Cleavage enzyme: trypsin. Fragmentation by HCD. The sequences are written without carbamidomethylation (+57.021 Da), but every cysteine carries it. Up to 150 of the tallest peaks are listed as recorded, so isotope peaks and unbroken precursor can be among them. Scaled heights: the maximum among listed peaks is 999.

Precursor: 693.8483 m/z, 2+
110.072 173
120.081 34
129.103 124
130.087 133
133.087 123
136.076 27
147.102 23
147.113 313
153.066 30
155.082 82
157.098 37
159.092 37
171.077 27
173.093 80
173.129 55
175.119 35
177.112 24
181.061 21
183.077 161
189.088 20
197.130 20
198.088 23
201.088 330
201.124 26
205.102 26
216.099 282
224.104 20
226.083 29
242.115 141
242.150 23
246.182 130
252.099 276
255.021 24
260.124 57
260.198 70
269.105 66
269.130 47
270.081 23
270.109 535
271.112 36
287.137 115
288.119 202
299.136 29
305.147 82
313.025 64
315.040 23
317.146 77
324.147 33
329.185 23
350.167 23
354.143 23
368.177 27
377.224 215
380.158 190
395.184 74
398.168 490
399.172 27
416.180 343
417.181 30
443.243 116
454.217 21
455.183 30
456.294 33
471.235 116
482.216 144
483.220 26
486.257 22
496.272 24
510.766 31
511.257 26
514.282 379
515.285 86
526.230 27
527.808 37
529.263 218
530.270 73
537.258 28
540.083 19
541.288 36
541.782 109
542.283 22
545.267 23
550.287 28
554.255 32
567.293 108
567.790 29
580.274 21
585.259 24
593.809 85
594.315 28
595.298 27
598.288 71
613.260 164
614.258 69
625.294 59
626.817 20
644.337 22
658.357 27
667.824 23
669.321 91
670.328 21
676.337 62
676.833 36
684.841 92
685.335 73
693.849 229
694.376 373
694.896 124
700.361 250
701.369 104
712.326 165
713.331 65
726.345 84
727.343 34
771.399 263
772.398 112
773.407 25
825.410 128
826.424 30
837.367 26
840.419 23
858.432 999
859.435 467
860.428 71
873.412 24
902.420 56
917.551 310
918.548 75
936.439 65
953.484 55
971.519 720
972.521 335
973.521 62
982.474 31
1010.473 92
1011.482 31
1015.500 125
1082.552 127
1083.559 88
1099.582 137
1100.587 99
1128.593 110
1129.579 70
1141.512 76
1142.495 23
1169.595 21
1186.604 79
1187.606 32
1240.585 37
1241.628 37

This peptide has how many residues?
It has 12 residues.

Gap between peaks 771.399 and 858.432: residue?
The separation is 87.033, consistent with serine (S) at residue mass 87.032.

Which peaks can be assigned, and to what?
110.072,imm H
129.103,y1-H2O
130.087,y1-NH3
147.113,y1
159.092,imm W
171.077,int. TS-H2O
173.093,a2
173.129,int. LS-CO
183.077,b2-H2O
189.088,int. TS
198.088,int. SQ-H2O
201.088,b2
201.124,int. LS
216.099,int. SQ
242.150,int. QL
246.182,y2
260.124,a3
269.105,int. HM
270.109,b3-H2O
271.112,b3-H2O+i
288.119,b3
299.136,int. TSQ-H2O
317.146,int. TSQ
324.147,int. WH
329.185,int. SQL
368.177,int. HMV
377.224,y3
395.184,int. AWH
398.168,b4-H2O
399.172,b4-H2O+i
416.180,b4
417.181,b4+i
482.216,int. SAWH
483.220,int. SAWH+i
486.257,y8(2+)
496.272,y4-H2O
511.257,b5-H2O
514.282,y4
515.285,y4+i
529.263,b5
530.270,b5+i
541.288,y9-H2O(2+)
541.782,y9-NH3(2+)
542.283,y9-NH3(2+)+i
550.287,y9(2+)
554.255,int. WHMV
593.809,y10(2+)
594.315,y10(2+)+i
598.288,b6-H2O
644.337,y11(2+)
669.321,b7-H2O
670.328,b7-H2O+i
684.841,p-H2O(2+)
693.849,p(2+)
700.361,y5
701.369,y5+i
771.399,y6
772.398,y6+i
773.407,y6+2i
840.419,y7-H2O
858.432,y7
859.435,y7+i
873.412,b8
971.519,y8
972.521,y8+i
973.521,y8+2i
982.474,a9
1010.473,b9
1011.482,b9+i
1082.552,y9-NH3
1083.559,y9-NH3+i
1099.582,y9
1100.587,y9+i
1141.512,b10
1186.604,y10
1187.606,y10+i
1240.585,b11

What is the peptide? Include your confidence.
1) [Acetyl]-GTSQLSAWHMVK - very high